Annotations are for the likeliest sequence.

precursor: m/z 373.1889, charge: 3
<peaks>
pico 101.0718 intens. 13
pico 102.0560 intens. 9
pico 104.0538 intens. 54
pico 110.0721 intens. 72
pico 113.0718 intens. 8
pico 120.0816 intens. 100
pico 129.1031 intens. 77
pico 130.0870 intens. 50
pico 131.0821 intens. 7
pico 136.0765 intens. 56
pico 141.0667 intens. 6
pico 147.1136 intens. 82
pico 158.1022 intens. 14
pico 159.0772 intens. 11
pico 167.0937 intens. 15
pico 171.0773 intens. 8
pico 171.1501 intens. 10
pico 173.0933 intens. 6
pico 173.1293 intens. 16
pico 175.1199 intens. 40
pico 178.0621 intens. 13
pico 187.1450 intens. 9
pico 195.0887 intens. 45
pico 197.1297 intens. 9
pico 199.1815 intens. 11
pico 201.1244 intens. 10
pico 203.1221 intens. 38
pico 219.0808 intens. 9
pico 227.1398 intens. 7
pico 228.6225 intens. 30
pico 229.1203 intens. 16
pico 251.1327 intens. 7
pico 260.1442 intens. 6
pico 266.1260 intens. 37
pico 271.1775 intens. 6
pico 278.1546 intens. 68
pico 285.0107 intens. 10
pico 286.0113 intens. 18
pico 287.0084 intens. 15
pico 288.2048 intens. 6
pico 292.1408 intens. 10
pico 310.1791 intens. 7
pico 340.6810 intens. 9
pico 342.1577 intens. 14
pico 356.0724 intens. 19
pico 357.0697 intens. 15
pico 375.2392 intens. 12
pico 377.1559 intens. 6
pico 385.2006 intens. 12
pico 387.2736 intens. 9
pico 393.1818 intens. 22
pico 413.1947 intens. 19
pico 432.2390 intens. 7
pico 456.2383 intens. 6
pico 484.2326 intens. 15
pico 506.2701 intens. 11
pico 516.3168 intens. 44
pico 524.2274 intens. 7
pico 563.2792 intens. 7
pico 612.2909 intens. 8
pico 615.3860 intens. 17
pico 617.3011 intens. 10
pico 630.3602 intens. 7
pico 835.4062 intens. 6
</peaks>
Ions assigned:
* 101.0718 = a2
* 104.0538 = imm(M)
* 110.0721 = imm(H)
* 120.0816 = imm(F)
* 129.1031 = y1-H2O
* 130.0870 = y1-NH3
* 147.1136 = y1
* 167.0937 = internal GH-CO
* 195.0887 = internal GH
* 201.1244 = internal LD-CO
* 229.1203 = internal LD
* 260.1442 = y2-H2O
* 266.1260 = b3
* 278.1546 = y2
* 342.1577 = internal GHF
* 385.2006 = a4
* 393.1818 = y3
* 413.1947 = b4
* 456.2383 = a5
* 484.2326 = b5
* 506.2701 = y4
* 612.2909 = b6
* 617.3011 = y5-NH3
* 835.4062 = y7-NH3
Shortlist: {"AGHFAQLDMK": "99%"}
PTMs: none
Molecular formula: C49H76N14O14S
Mass error: +5.6 ppm
Share of listed intensity explained: 58%
Source protein: Aha1p (AHA1, A0A1D8PU72)
Protein positions: 290-299
Neutral mass: 1116.545 Da
Residues whose order the peaks leave open: A1-H3

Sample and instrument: Sample: Candida albicans. Recorded for this sample: material: isolated mitochondria; extract: FASP trypsin digest. Peptides were produced with trypsin as the protease. Instrument: LTQ Orbitrap Elite (fragmentation by HCD).